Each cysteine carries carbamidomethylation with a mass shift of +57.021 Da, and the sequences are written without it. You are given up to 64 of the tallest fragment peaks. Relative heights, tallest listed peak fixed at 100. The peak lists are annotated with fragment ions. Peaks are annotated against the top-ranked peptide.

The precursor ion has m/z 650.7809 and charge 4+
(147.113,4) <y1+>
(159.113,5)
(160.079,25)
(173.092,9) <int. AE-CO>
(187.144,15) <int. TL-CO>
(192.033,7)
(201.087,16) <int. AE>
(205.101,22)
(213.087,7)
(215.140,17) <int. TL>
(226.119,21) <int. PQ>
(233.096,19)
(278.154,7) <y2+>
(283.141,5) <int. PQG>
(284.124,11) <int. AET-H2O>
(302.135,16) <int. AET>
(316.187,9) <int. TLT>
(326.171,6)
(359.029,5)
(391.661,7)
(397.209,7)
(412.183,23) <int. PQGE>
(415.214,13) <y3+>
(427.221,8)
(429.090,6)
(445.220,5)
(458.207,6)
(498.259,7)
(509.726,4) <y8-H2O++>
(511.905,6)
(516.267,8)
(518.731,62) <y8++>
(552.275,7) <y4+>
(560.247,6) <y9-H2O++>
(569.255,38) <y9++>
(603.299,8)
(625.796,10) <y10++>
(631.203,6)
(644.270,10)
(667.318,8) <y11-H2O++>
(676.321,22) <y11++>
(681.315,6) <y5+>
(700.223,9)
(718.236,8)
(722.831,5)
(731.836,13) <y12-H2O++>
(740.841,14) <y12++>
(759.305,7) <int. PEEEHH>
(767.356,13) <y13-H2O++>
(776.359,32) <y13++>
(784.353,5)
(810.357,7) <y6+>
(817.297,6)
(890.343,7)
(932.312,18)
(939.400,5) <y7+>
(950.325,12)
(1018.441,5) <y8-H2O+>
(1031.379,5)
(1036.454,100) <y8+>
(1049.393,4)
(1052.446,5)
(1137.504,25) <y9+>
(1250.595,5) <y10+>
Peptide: (carb)-M(ox)TPQGECSVAETLTPEEEHHMK, near certain
Chemical formula: C105H166N30O41S3
Monoisotopic mass: 2599.0989 Da
Precursor mass error: -1.7 ppm
Share of listed intensity explained: 68%
Protein: Rho guanine nucleotide exchange factor 38 (ARHGEF38, Q9NXL2)

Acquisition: The sample is from Homo sapiens. Protease used: trypsin. Precursor fragmentation: HCD.